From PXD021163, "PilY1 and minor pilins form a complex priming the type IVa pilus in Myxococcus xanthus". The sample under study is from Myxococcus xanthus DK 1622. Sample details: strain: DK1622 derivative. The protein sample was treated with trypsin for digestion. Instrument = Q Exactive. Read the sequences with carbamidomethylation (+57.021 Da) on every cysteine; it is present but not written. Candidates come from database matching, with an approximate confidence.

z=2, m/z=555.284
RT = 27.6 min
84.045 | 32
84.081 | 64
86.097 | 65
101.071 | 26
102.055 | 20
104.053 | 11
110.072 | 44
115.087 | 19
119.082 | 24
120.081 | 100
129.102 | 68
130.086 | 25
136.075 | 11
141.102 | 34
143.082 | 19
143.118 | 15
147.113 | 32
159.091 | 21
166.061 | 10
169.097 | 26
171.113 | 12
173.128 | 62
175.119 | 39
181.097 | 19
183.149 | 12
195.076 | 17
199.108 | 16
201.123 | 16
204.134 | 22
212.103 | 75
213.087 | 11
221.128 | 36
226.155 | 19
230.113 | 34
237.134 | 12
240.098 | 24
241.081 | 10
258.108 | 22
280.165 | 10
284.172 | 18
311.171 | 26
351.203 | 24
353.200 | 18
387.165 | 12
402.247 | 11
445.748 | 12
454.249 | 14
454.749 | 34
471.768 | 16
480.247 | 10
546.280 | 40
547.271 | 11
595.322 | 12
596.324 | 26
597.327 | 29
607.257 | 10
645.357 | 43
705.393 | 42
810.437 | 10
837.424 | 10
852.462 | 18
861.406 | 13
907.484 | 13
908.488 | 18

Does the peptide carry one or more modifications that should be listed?
No modification to report.

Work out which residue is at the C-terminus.
Lysine (K).

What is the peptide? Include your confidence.
QEFPKEFGK
How sure: 0.99

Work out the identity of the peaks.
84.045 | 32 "imm. E-H2O"
84.081 | 64 "imm. K-NH3"
86.097 | 65 "none"
101.071 | 26 "a1"
102.055 | 20 "imm. E"
104.053 | 11 "none"
110.072 | 44 "none"
115.087 | 19 "none"
119.082 | 24 "none"
120.081 | 100 "imm. F"
129.102 | 68 "y1-H2O"
130.086 | 25 "y1-NH3"
136.075 | 11 "none"
141.102 | 34 "none"
143.082 | 19 "none"
143.118 | 15 "none"
147.113 | 32 "y1"
159.091 | 21 "none"
166.061 | 10 "none"
169.097 | 26 "none"
171.113 | 12 "none"
173.128 | 62 "none"
175.119 | 39 "none"
181.097 | 19 "none"
183.149 | 12 "none"
195.076 | 17 "none"
199.108 | 16 "none"
201.123 | 16 "none"
204.134 | 22 "y2"
212.103 | 75 "none"
213.087 | 11 "none"
221.128 | 36 "none"
226.155 | 19 "none"
230.113 | 34 "a2"
237.134 | 12 "none"
240.098 | 24 "b2-H2O"
241.081 | 10 "b2-NH3"
258.108 | 22 "b2"
280.165 | 10 "none"
284.172 | 18 "none"
311.171 | 26 "none"
351.203 | 24 "y3"
353.200 | 18 "y6++"
387.165 | 12 "b3-H2O"
402.247 | 11 "none"
445.748 | 12 "none"
454.249 | 14 "none"
454.749 | 34 "none"
471.768 | 16 "none"
480.247 | 10 "y4"
546.280 | 40 "p-H2O++"
547.271 | 11 "none"
595.322 | 12 "none"
596.324 | 26 "none"
597.327 | 29 "none"
607.257 | 10 "none"
645.357 | 43 "none"
705.393 | 42 "y6"
810.437 | 10 "none"
837.424 | 10 "none"
852.462 | 18 "y7"
861.406 | 13 "none"
907.484 | 13 "none"
908.488 | 18 "none"

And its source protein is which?
Isocitrate dehydrogenase [NADP] (icd, Q1D6J3), residues 175 to 183.

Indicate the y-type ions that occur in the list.
y1, y2, y3, y4, y6 and y7.

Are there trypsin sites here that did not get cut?
Missed cleavages: 1; C-terminal to K5.

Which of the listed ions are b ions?
b2.